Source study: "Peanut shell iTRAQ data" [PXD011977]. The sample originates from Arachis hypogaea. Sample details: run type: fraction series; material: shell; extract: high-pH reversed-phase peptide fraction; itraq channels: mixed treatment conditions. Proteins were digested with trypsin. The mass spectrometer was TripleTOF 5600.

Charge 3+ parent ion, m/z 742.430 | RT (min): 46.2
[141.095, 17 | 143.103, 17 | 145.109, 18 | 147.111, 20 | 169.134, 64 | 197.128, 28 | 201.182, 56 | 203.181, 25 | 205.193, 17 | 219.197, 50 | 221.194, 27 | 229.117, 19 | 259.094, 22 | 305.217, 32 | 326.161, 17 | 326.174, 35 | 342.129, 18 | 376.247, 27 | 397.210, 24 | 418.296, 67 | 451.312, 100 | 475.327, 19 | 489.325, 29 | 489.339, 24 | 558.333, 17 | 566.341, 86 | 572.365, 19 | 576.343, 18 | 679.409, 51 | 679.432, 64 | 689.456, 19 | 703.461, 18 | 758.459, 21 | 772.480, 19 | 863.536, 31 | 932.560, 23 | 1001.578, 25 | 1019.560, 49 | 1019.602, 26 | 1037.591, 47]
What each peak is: y1 +K[+304.2054] = 451.312, y2 +D = 566.341, y3 +L = 679.432, y5 +AI = 863.536, b1 +[+304.2054]-L = 418.296, b2 +A = 489.339, b4 +SL = 689.456, b8 = 1037.591, b5-H2O = 758.459, b8-H2O = 1019.560, int. PVE = 326.174, int. PVEA = 397.210
Interpretation: [+304.2054]-LASLSSSSPVEAILDK[+304.2054] (prob. 99%)
Modified residues: an iTRAQ 8-plex tag on the N-terminus and an iTRAQ 8-plex tag on K16 | Explained intensity: 44% | Bonds covered: 8 of 15 | Neutral mass: 2224.268 Da | Order taken from the database: S3-L4, P9-E11, A12-I13